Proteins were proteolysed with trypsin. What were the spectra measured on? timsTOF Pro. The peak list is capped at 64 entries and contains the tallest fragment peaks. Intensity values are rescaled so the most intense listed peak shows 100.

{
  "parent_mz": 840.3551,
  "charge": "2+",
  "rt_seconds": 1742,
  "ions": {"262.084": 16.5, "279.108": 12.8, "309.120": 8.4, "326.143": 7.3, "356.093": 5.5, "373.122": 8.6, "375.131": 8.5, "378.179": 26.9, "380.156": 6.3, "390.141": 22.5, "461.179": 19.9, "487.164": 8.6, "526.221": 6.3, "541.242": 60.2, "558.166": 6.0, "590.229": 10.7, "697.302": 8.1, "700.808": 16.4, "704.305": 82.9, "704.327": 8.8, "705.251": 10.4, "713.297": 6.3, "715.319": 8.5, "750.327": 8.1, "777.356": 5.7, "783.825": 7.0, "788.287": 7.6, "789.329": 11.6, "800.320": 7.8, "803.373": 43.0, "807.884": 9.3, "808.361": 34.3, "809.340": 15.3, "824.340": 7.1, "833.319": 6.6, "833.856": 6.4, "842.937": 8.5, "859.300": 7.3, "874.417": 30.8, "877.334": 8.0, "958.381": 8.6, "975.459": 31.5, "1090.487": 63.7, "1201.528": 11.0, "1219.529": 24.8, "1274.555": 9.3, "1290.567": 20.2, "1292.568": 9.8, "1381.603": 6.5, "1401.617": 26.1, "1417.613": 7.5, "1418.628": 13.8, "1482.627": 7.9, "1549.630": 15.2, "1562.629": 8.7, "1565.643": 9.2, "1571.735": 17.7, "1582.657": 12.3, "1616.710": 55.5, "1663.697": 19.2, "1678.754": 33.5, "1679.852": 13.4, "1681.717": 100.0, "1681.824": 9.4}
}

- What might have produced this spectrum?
  NM[+15.9949]QAEDTAVYYC[+57.0215]AK (0.99)

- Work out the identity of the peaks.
  262.084 -> b2, 326.143 -> b3-CH4SO, 373.122 -> b3-NH3, 378.179 -> y3, 390.141 -> b3, 461.179 -> b4, 487.164 -> internal YYC[+57.0215], 526.221 -> b5-CH4SO, 541.242 -> y4, 590.229 -> b5, 700.808 -> y12-H2O^2+, 704.305 -> y5, 705.251 -> b6, 788.287 -> b7-H2O, 803.373 -> y6, 874.417 -> y7, 877.334 -> b8, 958.381 -> b9-H2O, 975.459 -> y8, 1090.487 -> y9, 1201.528 -> y10-H2O, 1219.529 -> y10, 1290.567 -> y11, 1418.628 -> y12, 1565.643 -> y13

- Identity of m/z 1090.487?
  m/z 1090.487 represents y9, namely the last 9 residues (DTAVYYCAK), charge 1+.

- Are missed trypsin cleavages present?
  No missed cleavages.

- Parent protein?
  Ig-like domain-containing protein (A0A8C2IB50, Cyprinus carpio), residues 83 to 96 (not unique: other genes encoding it, 4).

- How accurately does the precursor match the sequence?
  Calculation gives m/z 840.3556, hence an error of -0.6 ppm.